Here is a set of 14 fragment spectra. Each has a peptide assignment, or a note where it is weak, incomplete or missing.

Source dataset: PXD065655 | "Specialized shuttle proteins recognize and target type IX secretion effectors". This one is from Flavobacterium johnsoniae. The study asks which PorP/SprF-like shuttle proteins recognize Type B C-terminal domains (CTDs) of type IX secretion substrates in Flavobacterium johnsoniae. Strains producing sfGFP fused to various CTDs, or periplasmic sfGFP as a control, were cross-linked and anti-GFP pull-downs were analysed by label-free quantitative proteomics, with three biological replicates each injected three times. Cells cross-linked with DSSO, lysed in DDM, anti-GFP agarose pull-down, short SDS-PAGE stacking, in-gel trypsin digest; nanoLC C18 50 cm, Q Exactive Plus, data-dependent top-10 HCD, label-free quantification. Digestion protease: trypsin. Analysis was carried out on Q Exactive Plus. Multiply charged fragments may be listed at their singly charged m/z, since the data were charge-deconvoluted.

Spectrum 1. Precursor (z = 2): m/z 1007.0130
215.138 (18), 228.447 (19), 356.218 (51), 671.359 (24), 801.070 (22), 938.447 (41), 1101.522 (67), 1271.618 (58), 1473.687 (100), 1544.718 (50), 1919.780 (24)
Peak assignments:
1473.687 → y12
1101.522 → y8
1271.618 → y10
356.218 → b3
1544.718 → y13
938.447 → y7
Sequence: LIELASDGLYYTQEEIR
Chance of being right: 90%
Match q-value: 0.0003

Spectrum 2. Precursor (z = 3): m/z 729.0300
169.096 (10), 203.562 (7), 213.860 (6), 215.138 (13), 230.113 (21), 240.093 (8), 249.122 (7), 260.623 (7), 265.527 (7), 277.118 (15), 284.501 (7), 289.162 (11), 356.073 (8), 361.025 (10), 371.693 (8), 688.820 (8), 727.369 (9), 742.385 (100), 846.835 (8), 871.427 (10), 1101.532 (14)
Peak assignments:
742.385 → y6
230.113 → int. TQ
277.118 → int. EF
215.138 → int. LT
289.162 → y2
169.096 → int. PA
871.427 → y7
371.693 → y6 2+
249.122 → int. EF-CO
Sequence: EEFEVVPAALTQEPNIENR
Chance of being right: 60%
Other candidates: other, 40%

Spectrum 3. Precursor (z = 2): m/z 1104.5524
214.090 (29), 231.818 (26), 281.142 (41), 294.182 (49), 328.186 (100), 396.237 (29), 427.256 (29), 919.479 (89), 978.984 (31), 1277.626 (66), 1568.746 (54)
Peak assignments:
328.186 → b3
919.479 → y8
1277.626 → y11
1568.746 → y13
294.182 → y2
427.256 → b4
Sequence: VLDVVNYQGDWPQTAIDFK
Chance of being right: 90%
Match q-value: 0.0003

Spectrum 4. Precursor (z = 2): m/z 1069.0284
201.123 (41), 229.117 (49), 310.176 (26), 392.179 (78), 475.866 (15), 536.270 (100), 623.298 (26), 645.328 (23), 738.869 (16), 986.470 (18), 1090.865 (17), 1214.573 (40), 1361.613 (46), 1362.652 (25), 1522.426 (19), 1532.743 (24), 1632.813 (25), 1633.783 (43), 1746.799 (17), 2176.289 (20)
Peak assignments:
536.270 → y4
392.179 → b3
229.117 → b2
1361.613 → y11
201.123 → a2
1214.573 → y10
623.298 → y5
310.176 → y2
1632.813 → y14
645.328 → b6-H2O
986.470 → y8
Sequence: DIYITGIFNNYSLSPEYK
Chance of being right: 99%
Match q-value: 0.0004

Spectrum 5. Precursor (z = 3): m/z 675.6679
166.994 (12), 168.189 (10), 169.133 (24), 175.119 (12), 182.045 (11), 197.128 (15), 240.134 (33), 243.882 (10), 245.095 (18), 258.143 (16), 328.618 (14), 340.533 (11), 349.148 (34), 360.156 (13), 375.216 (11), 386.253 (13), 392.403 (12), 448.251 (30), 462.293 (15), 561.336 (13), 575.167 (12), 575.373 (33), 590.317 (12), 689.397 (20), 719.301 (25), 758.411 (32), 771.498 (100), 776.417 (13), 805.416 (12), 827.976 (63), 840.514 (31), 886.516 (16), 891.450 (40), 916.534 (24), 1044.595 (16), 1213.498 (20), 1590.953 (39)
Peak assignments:
771.498 → y7
575.373 → y5
758.411 → y14-H2O 2+
719.301 → b6
1044.595 → y10
462.293 → y4
386.253 → y7 2+
Sequence: DM(ox)QTNLDFGTDPVITTLK
Chance of being right: 90%
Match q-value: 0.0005

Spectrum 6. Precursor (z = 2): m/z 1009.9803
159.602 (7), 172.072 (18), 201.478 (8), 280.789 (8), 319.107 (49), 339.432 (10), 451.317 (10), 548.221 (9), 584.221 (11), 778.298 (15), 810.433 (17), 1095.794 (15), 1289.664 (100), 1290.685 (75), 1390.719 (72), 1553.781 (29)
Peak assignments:
1289.664 → y11
1390.719 → y12
319.107 → b3
1553.781 → y13
172.072 → b2
Sequence: GNM(ox)FYTPTIQEQIDAFK
Chance of being right: 90%
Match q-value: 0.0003

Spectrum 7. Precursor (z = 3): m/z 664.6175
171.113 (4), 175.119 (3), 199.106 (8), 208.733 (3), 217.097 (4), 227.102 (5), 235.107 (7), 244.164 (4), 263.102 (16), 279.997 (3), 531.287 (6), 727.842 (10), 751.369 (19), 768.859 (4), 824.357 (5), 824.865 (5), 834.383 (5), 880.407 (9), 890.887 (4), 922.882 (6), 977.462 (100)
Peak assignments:
263.102 → b2
235.107 → a2
922.882 → y16 2+
824.357 → y7
890.887 → y16-CH4SO 2+
244.164 → y2
Sequence: FDEM(ox)TAEEKADM(ox)FNGPK
Chance of being right: 90%
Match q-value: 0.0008

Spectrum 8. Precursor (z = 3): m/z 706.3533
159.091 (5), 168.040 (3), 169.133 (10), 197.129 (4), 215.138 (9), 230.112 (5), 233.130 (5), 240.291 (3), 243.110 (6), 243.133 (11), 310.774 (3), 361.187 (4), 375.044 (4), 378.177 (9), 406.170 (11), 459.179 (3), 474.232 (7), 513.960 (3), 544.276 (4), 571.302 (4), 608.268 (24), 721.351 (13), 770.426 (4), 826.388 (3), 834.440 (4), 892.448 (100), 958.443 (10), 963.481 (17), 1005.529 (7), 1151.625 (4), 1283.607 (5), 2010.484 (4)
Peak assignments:
608.268 → y6
963.481 → y9
721.351 → y7
243.133 → b2
958.443 → b10
215.138 → a2
1283.607 → b13
571.302 → b6
834.440 → y8
826.388 → b9-NH3
Sequence: IETGVANTGDPVEIIGM(ox)GAEK
Chance of being right: 90%
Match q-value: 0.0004

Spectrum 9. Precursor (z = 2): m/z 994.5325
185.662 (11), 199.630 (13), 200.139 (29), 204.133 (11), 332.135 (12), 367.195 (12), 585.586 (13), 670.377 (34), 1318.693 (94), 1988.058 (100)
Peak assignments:
1988.058 → precursor
1318.693 → y12
670.377 → b6
200.139 → b2
367.195 → y3
204.133 → y2
Sequence: KAVELEPLVVEELGDYGK
Chance of being right: 60%
Other candidates: other, 40%

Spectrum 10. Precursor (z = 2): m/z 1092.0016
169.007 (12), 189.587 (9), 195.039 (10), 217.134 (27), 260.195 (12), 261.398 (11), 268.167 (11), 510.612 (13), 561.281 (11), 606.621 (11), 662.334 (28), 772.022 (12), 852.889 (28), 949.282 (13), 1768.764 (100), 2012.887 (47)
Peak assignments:
1768.764 → y15
2012.887 → y17
662.334 → y6
260.195 → y2
561.281 → y5
268.167 → b3
Sequence: AVPFPNNEQM(ox)VYDTGEDLK
Chance of being right: 90%
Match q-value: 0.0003

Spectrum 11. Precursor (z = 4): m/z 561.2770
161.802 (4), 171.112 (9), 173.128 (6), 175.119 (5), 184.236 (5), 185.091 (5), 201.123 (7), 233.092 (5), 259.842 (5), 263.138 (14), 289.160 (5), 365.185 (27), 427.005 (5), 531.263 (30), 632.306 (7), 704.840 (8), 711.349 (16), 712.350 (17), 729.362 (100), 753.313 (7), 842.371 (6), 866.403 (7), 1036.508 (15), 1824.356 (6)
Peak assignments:
729.362 → y8
531.263 → y6
365.185 → y8 2+
711.349 → y8-H2O
1036.508 → b10
171.112 → b2
632.306 → y7
175.119 → y1
289.160 → y3
Sequence: GLIVHQGTDDFTTQPTGNAGGR
Chance of being right: 90%
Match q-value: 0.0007

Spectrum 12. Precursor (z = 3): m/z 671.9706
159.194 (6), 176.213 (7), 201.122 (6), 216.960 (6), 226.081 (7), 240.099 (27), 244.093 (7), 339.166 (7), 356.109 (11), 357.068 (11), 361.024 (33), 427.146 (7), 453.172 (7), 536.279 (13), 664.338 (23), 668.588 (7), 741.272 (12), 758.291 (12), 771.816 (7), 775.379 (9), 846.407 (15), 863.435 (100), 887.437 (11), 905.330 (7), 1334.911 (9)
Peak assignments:
863.435 → y7
664.338 → y5
846.407 → y7-NH3
536.279 → y4
741.272 → b7-NH3
758.291 → b7
356.109 → b3-NH3
775.379 → y6-NH3
905.330 → b8
427.146 → b4-NH3
244.093 → b2
226.081 → b2-H2O
Sequence: QDEAANEM(ox)FVAQQNFQK
Chance of being right: 90%
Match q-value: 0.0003

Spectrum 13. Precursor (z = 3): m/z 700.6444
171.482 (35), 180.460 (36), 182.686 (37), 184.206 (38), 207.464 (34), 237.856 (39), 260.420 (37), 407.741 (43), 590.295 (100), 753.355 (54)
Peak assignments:
590.295 → y6
753.355 → y7
Sequence: VSYTM(ox)NSGTTSTTYNSGNAK
Chance of being right: 60%
Other candidates: other, 40%

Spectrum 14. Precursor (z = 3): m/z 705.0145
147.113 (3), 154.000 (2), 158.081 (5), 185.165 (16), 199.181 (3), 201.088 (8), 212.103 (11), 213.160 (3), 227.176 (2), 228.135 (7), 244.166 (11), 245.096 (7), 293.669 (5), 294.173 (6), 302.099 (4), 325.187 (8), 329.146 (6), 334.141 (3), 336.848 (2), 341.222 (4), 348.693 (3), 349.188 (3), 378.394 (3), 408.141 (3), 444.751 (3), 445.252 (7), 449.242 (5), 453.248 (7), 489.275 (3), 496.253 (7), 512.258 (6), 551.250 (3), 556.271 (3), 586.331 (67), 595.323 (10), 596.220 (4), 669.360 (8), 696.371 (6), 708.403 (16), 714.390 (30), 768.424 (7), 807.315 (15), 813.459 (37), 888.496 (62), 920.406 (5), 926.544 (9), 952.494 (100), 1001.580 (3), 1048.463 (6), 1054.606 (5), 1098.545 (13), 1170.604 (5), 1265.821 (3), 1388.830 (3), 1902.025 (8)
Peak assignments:
952.494 → y8
888.496 → y8-CH4SO
708.403 → y6
807.315 → b7
595.323 → y5
325.187 → int. PNI
453.248 → int. PNIQ
496.253 → y4
1048.463 → b9
920.406 → b8
596.220 → b5
408.141 → int. YED
1001.580 → y9-CH4SO
334.141 → b3-H2O
Sequence: STYEDPNIQIPM(ox)IVASYR
Chance of being right: 90%
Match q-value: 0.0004